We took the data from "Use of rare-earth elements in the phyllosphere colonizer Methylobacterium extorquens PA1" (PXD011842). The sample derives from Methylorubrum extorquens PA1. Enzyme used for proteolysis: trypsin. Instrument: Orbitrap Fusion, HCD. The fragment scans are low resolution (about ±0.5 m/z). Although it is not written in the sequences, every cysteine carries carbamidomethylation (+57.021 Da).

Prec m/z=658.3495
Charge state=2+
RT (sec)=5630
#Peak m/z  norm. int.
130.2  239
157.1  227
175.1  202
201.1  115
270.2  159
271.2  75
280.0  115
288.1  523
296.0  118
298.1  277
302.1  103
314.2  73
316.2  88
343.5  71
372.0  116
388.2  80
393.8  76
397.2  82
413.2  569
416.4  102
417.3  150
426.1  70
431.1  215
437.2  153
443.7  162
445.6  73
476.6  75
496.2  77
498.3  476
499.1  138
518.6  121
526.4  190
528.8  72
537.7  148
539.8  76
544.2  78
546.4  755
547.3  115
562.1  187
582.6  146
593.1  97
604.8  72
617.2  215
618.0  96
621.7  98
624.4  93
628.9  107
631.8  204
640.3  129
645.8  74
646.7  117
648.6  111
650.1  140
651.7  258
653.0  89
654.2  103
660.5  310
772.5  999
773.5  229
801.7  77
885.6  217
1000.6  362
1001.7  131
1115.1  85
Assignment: EWDILIEELR
Confidence in the match: high
Calculated mass: 1314.6820 Da; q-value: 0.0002; Protein: Aerobic magnesium-protoporphyrin IX monomethyl ester [oxidative] cyclase (acsF, A0AAX3WH39); Protein positions: 56-65; Species: Methylorubrum extorquens
What each peak is: 772.5 is y6; 546.4 is y4; 413.2 is b3-H2O; 288.1 is a2 or y2; 1000.6 is y8; 298.1 is b2-H2O; 773.5 is y6 isotope; 157.1 is y1-H2O; 885.6 is y7; 431.1 is b3; 175.1 is y1; 526.4 is b4-H2O; 270.2 is y2-H2O; 417.3 is y3; 1001.7 is y8 isotope; 547.3 is y4 isotope; 316.2 is b2; 544.2 is b4